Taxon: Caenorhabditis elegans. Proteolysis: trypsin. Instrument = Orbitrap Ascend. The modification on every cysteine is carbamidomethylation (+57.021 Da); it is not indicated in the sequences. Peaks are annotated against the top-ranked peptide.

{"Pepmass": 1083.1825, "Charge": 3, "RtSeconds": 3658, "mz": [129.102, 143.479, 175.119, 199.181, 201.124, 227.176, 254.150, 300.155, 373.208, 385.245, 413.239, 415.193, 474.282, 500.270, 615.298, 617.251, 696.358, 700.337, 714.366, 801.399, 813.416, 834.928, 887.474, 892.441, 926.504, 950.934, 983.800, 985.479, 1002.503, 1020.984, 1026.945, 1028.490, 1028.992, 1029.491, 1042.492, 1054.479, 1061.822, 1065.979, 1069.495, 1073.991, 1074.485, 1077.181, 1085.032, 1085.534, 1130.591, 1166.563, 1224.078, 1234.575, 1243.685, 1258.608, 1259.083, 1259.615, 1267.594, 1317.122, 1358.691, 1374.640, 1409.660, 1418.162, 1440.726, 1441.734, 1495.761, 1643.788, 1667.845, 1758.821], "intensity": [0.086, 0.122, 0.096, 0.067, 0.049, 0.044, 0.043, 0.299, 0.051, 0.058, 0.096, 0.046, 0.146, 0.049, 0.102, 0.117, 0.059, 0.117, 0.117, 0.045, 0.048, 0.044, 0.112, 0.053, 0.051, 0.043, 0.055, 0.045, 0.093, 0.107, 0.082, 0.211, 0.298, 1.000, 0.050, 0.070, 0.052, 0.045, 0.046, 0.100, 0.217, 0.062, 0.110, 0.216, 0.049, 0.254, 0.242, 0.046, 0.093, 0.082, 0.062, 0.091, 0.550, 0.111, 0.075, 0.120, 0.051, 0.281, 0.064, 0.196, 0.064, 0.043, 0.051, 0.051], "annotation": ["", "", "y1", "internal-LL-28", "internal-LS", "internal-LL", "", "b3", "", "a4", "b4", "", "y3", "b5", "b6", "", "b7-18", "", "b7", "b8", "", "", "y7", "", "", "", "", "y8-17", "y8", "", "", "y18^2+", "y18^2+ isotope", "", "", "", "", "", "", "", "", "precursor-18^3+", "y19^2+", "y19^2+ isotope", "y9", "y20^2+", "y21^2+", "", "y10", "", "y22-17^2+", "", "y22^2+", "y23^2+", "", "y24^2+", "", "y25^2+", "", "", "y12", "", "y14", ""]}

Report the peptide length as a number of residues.
A total of 29 residues.

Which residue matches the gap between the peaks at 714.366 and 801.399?
Gap: 87.033 | Match: serine (S) | Residue mass: 87.032

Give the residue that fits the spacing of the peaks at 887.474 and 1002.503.
Between the peaks lies a gap of 115.029, matching aspartate (D), for which the residue mass is 115.027.

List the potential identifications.
ADLLSDVSN[+0.9840]YISADDTAHDLKDANIDWLR
Confidence: secure